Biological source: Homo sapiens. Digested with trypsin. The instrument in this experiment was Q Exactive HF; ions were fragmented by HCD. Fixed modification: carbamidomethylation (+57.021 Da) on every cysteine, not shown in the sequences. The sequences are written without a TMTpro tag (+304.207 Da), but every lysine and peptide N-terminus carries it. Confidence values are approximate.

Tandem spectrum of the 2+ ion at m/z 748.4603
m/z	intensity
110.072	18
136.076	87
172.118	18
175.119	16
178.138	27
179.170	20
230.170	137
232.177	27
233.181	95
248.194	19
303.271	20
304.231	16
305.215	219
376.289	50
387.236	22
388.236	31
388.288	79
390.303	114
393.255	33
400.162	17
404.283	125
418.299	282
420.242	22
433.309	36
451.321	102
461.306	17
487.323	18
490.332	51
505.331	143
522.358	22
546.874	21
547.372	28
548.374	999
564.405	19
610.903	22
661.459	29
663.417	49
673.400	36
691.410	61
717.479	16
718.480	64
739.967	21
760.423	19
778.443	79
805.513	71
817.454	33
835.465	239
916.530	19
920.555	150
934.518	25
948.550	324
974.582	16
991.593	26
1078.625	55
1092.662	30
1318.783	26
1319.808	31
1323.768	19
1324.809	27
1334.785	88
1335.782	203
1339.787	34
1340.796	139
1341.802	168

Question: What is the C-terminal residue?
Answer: K (lysine).

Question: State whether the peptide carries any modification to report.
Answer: The answer is no.

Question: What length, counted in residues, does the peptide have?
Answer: Peptide length = 8 residues.

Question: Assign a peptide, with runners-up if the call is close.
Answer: LSWSGIPK
Reliability: probable

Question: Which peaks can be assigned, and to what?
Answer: 305.22: whole tag, 390.30: a1, 418.30: b1, 433.31: y1-18, 451.32: y1, 487.32: b2-18, 505.33: b2, 548.37: y2, 661.46: y3, 663.42: a3, 673.40: b3-18, 691.41: b3, 718.48: y4, 778.44: b4, 805.51: y5, 817.45: b5-18, 835.47: b5, 920.56: a6, 948.55: b6, 991.59: y6, 1078.63: y7

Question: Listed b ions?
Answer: b1, b2, b3, b4, b5 and b6.